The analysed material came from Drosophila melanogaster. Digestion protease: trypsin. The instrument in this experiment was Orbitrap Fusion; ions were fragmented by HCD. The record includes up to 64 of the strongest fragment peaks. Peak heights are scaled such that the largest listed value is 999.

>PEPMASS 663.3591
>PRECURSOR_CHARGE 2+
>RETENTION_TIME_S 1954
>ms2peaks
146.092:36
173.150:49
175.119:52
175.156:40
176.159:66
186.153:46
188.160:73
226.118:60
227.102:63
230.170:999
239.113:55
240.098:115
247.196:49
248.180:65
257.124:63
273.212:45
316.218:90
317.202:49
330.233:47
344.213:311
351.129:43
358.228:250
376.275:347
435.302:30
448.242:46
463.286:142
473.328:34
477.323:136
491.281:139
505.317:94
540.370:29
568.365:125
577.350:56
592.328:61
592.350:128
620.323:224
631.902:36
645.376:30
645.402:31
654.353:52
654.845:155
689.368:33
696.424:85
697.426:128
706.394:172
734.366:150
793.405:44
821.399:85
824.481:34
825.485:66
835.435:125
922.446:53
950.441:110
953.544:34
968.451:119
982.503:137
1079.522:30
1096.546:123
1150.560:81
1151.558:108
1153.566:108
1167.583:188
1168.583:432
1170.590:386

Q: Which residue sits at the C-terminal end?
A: Lysine (K).

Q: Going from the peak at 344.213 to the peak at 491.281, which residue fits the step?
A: The gap is 147.068, which matches phenylalanine (F), residue mass 147.068.

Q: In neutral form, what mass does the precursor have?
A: Take the m/z, subtract 1.00728, multiply what remains by 2, and you get 1324.704 Da.

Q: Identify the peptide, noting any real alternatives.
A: (tmt)-NFENSEK(tmt)
Estimated probability: 99%

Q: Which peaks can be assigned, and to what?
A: {"230.17": "whole tag", "316.22": "a1+", "344.21": "b1+", "376.28": "y1+", "463.29": "a2+", "491.28": "b2+", "505.32": "y2+", "592.33": "a3+", "592.35": "y3+", "620.32": "b3+", "654.35": "p-H2O++", "654.85": "p-NH3++", "689.37": "y4-NH3+", "706.39": "y4+", "734.37": "b4+", "793.41": "a5+", "821.40": "b5+", "835.44": "y5+", "922.45": "a6+", "950.44": "b6+", "982.50": "y6+"}

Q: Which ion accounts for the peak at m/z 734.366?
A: The signal at m/z 734.366 corresponds to b4+, namely the first 4 residues (NFEN), charge 1+.

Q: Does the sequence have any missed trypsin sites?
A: None were missed.

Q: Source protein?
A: Caseinolytic protease chaperone subunit, isoform C (ClpX, A0A0B4LID7), residues 662 to 668.